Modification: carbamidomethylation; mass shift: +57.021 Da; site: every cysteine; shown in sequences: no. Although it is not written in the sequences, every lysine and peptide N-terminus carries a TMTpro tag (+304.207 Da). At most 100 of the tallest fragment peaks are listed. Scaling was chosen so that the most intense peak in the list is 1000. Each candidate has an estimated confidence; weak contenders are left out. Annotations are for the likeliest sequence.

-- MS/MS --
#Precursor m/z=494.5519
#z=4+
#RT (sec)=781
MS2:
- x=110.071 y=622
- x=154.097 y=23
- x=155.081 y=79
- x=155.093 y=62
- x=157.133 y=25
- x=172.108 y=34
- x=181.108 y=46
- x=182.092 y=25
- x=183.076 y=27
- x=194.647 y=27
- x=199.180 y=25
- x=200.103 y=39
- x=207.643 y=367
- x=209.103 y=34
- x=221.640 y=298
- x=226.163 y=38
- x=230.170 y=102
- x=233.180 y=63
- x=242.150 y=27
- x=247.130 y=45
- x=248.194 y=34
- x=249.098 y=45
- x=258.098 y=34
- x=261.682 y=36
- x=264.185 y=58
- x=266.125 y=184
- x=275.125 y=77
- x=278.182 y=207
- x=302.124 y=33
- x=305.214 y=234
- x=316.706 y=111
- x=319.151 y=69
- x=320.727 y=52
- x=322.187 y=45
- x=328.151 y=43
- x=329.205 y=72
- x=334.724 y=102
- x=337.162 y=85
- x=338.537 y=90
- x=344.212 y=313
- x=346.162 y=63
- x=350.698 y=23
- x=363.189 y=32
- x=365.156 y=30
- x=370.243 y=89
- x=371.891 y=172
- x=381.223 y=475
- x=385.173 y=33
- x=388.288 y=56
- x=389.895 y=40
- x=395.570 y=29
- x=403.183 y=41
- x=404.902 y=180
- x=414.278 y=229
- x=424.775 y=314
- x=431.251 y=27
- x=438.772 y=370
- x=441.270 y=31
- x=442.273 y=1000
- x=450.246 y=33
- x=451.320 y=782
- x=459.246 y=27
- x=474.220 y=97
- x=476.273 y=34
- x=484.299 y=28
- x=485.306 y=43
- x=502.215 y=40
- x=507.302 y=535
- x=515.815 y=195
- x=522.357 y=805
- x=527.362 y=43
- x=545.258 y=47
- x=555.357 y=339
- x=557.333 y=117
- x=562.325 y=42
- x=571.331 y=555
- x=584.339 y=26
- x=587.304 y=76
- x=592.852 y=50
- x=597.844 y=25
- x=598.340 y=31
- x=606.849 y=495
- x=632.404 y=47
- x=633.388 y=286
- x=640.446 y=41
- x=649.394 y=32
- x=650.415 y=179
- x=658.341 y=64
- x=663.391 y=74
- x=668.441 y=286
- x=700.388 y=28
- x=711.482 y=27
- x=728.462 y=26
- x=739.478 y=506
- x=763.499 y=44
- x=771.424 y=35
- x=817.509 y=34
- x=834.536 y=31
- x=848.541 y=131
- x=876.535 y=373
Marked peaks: b1 442.273, y2 522.357, y1 451.320, H immonium 110.071, b7 2+ 571.331, b6 2+ 507.302, b4 739.478, b8 2+ 606.849, b7 3+ 381.223, b5 876.535, b5 2+ 438.772, b2 555.357, b1 2+ 221.640, y3-NH3 633.388, b3 668.441, cleaved tag 305.214, a1 414.278, b2 2+ 278.182, internal-HQ 266.125, b8 3+ 404.902, y3 650.415, a5 848.541, b3 2+ 334.724, internal-AHHQ 474.220, b6 3+ 338.537, b4 2+ 370.243, internal-HQA 337.162, internal-HH 275.125, b9 2+ 663.391, internal-AHH 346.162, y3-H2O 632.404, internal-AH-CO 181.108, internal-HH-CO 247.130, internal-LAH 322.187, y4 763.499, a2 527.362, b7-H2O 2+ 562.325, internal-HHQ 403.183, a3 640.446, internal-QA 200.103, y1 2+ 226.163, y2 2+ 261.682, internal-AH 209.103, internal-QA-CO 172.108, y5-NH3 817.509, internal-HQAL 450.246, b8-NH3 2+ 598.340, y5 834.536, internal-LAHH 459.246, internal-LQ 242.150, a4 711.482, b8-H2O 2+ 597.844
Peptide: HLLAHHQALQAK
Confidence in the match: firm, 99%
Alternative assignments: -
Calculated mass: 1974.1772 Da; Precursor error: +0.6 ppm; Bond coverage: 11 of 11; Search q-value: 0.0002; Source protein: Insulinoma-associated protein 1 (INSM1, Q01101); Residues: 385-396; Taxon: Homo sapiens; Neutral mass: 1974.178 Da; Residues whose order the peaks leave open: none

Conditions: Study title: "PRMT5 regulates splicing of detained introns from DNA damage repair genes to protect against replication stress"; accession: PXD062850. Sample organism: Homo sapiens. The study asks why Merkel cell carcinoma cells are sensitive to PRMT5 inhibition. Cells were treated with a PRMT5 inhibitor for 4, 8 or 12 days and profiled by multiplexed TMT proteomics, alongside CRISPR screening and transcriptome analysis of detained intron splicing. Sample details: material: Merkel cell carcinoma cells. Proteins were digested with trypsin. MS2 spectra: HCD, acquired on Orbitrap Eclipse.